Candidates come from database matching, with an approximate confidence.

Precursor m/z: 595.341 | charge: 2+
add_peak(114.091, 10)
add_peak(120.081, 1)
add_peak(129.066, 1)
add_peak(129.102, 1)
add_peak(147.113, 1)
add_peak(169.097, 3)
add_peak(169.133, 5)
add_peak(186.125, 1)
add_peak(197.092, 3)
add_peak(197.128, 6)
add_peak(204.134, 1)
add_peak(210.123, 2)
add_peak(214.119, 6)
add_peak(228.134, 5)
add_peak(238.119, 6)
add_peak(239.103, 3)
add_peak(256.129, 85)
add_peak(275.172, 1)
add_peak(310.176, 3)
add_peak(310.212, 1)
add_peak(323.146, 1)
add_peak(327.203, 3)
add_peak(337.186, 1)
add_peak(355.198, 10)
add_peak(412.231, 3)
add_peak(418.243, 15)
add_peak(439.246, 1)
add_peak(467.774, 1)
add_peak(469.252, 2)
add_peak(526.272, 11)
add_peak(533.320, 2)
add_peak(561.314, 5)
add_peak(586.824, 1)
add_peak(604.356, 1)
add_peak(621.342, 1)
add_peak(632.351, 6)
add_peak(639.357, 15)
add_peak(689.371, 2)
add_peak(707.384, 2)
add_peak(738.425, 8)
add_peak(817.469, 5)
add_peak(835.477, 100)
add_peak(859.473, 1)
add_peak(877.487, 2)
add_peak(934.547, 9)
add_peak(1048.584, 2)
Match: [Acetyl]-VNVPVIGGHAGK 99%
Modified residues: acetylation on the N-terminus | Cleavages seen: 11 of 11 | Source protein: Malate dehydrogenase, mitochondrial (MDH2, P40926) | Species: Homo sapiens | Stretches of unproven order: none
What each peak is: a1 at 114.091, internal AG at 129.066, y1-H2O at 129.102, y1 at 147.113, internal VP-CO at 169.133, y2-H2O at 186.125, internal VP at 197.128, y2 at 204.134, internal NV at 214.119, a2 at 228.134, b2-H2O at 238.119, b2-NH3 at 239.103, b2 at 256.129, y3 at 275.172, internal PVI at 310.212, internal GGHA at 323.146, a3 at 327.203, b3-H2O at 337.186, b3 at 355.198, y4 at 412.231, y9^2+ at 418.243, y10^2+ at 467.774, y5 at 469.252, y6 at 526.272, internal PVIGGH at 561.314, p-NH3^2+ at 586.824, y7 at 639.357, y8 at 738.425, y9 at 835.477, y10 at 934.547, y11 at 1048.584

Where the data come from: Sample from Homo sapiens. The proteins had been digested by trypsin. Fragmented by HCD.